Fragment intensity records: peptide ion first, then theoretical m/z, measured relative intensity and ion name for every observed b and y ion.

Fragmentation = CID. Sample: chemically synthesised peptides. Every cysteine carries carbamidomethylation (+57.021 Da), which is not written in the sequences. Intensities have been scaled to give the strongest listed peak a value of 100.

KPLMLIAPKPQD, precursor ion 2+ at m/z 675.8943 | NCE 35
226.15	25	b2
262.10	3	y2
339.24	8	b3
359.16	77	y3
384.25	1	b7++
441.26	1	y8++
470.28	23	b4
487.25	12	y4
545.35	6	b10++
563.32	1	y10++
583.36	44	b5
584.30	86	y5
609.38	26	b11++
611.85	10	y11++
655.34	74	y6
696.45	63	b6
767.48	100	b7
768.43	82	y7
864.54	6	b8
881.51	41	y8
992.63	74	b9
1012.55	34	y9
1089.69	2	b10
1125.63	25	y10
1217.74	1	b11
1222.69	21	y11

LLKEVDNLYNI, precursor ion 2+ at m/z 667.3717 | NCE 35
227.18	6	b2
246.14	39	y2
292.19	1	b5++
355.27	5	b3
406.73	2	b7++
409.21	31	y3
463.27	1	b8++
484.31	7	b4
522.29	23	y4
544.80	21	b9++
554.29	8	y9++
583.38	52	b5
601.82	82	b10++
610.83	10	y10++
636.34	29	y5
698.41	31	b6
751.36	26	y6
812.45	22	b7
850.43	4	y7
925.54	59	b8
979.47	15	y8
1088.60	100	b9
1107.57	24	y9
1202.64	7	b10
1220.65	2	y10

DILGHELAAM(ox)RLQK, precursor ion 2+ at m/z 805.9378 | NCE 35
229.12	1	b2
275.17	3	y2
342.20	3	b3
388.26	6	y3
399.22	3	b4
417.24	2	y7++
425.23	1	b8++
534.26	2	b10++
536.28	19	b5
538.30	3	y9++
544.36	15	y4
606.83	21	y10++
612.31	7	b11++
635.34	21	y11++
665.33	39	b6
668.86	8	b12++
691.88	34	y12++
732.89	100	b13++
748.42	66	y13++
762.43	42	y6
778.41	51	b7
833.47	23	y7
849.45	22	b8
920.48	12	b9
946.55	33	y8
1067.52	6	b10
1075.59	24	y9
1212.65	6	y10
1223.62	4	b11
1269.67	9	y11
1336.70	10	b12
1382.76	1	y12
1464.76	4	b13
1495.84	1	y13

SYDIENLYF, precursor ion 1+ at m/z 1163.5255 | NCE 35
329.15	1	y2
366.13	2	b3
442.23	1	y3
479.21	2	b4
556.28	2	y4
608.26	4	b5
685.32	3	y5
722.30	9	b6
798.40	1	y6
835.38	73	b7
913.43	1	y7
998.45	100	b8

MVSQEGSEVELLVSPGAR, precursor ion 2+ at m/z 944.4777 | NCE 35
303.18	1	y3
318.15	1	b3
400.23	34	y4
446.21	1	b4
471.27	1	y9++
487.26	100	y5
575.25	4	b5
585.33	1	y11++
586.33	30	y6
632.27	1	b6
657.36	1	y13++
699.41	28	y7
719.30	1	b7
721.88	1	y14++
785.91	3	y15++
812.50	18	y8
829.42	9	y16++
848.35	5	b8
878.96	2	y17++
941.54	1	y9
947.41	1	b9
1040.61	11	y10
1076.46	7	b10
1169.65	4	y11
1189.54	14	b11
1256.68	4	y12
1302.62	25	b12
1313.71	12	y13
1401.69	62	b13
1442.75	5	y14
1488.73	20	b14
1570.81	1	y15
1585.78	1	b15
1657.84	1	y16
1713.84	1	b17

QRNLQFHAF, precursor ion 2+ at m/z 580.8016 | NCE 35
166.09	5	y1
237.12	4	y2
261.13	1	y4++
285.17	5	b2
325.16	13	y5++
374.18	10	y3
394.21	3	b6++
399.21	4	b3
438.72	1	y7++
462.74	63	b7++
498.26	100	b8++
512.29	3	b4
521.25	7	y4
640.35	11	b5
649.31	3	y5
762.39	1	y6
787.42	21	b6
876.44	5	y7
924.48	4	b7
995.52	8	b8
1032.54	1	y8

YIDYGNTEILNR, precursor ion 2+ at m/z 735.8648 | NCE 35
277.15	19	b2
289.16	13	y2
373.21	1	y6++
392.18	38	b3
402.25	34	y3
458.75	1	y8++
515.33	29	y4
540.28	3	y9++
555.24	11	b4
597.79	17	y10++
612.27	8	b5
644.37	22	y5
654.33	5	y11++
745.42	22	y6
827.36	6	b7
859.46	22	y7
916.48	82	y8
956.40	10	b8
1069.48	15	b9
1079.55	45	y9
1182.57	9	b10
1194.57	100	y10
1296.61	4	b11
1307.66	1	y11

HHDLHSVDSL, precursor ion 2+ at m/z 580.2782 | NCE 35
219.13	4	y2
275.13	12	b2
320.65	5	b5++
329.16	3	y6++
334.16	6	y3
364.17	7	b6++
390.15	10	b3
413.70	12	b7++
433.23	4	y4
443.22	2	y8++
471.21	100	b8++
503.24	10	b4
511.75	27	y9++
514.73	97	b9++
520.26	8	y5
640.30	20	b5
657.32	6	y6
727.33	6	b6
770.40	8	y7
826.40	9	b7
885.43	18	y8
941.42	4	b8
1022.49	4	y9
1028.45	2	b9

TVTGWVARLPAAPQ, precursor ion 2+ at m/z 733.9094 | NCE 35
244.13	40	y2
302.17	1	b3
315.17	8	y3
359.19	1	b4
386.20	1	y4
412.24	1	y8++
436.24	1	b8++
461.78	1	y9++
483.26	56	y5
492.78	1	b9++
541.31	2	b10++
545.27	3	b5
554.82	1	y10++
576.83	1	b11++
583.33	1	y11++
596.34	27	y6
612.35	13	b12++
633.85	10	y12++
644.34	4	b6
660.87	7	b13++
683.39	1	y13++
715.38	5	b7
752.44	12	y7
823.48	22	y8
871.48	28	b8
922.55	16	y9
984.56	86	b9
1081.62	1	b10
1108.63	3	y10
1152.65	13	b11
1165.65	2	y11
1223.69	100	b12
1266.70	1	y12
1320.74	1	b13

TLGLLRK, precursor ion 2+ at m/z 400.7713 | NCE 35
147.11	2	y1
215.14	22	b2
265.19	1	y4++
272.16	8	b3
293.71	23	y5++
303.21	3	y2
327.72	1	b6++
350.25	17	y6++
385.24	2	b4
416.30	17	y3
498.33	1	b5
529.38	6	y4
586.40	100	y5
654.43	6	b6
699.49	1	y6

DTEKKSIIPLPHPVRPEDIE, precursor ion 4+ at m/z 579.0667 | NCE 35
201.44	1	b5+++
217.08	3	b2
230.45	1	b6+++
237.61	1	b4++
261.14	2	y2
268.15	1	b7+++
338.19	1	b9+++
345.18	1	b6++
346.12	1	b3
364.52	1	y9+++
376.17	1	y3
379.69	1	y6++
401.72	2	b7++
408.24	1	b11+++
429.22	1	y7++
434.57	1	y11+++
458.26	11	b8++
474.22	1	b4
505.21	6	y4
506.79	2	b9++
519.30	1	b14+++
542.31	8	y14+++
546.28	2	y9++
563.33	3	b10++
571.32	1	y15+++
571.33	1	b15+++
594.80	15	y10++
602.27	7	y5
602.31	7	b5
603.68	3	b16+++
611.86	2	b11++
646.70	2	b17+++
656.71	6	y17+++
680.39	27	b12++
689.35	3	b6
699.73	100	y18+++
699.87	100	y12++
722.74	31	b19+++
728.91	1	b13++
733.41	1	y19+++
756.41	14	y13++
758.37	3	y6
778.45	1	b14++
802.43	3	b7
812.96	2	y14++
856.47	3	y15++
856.50	3	b15++
857.44	2	y7
915.51	4	b8
920.52	1	y16++
954.49	16	y8
969.54	1	b17++
984.57	1	y17++
1012.57	1	b9
1027.06	1	b18++
1083.60	1	b19++
1091.55	1	y9
1099.61	1	y19++
1125.65	1	b10
1188.60	2	y10
1301.68	1	y11
1359.76	1	b12
1398.74	1	y12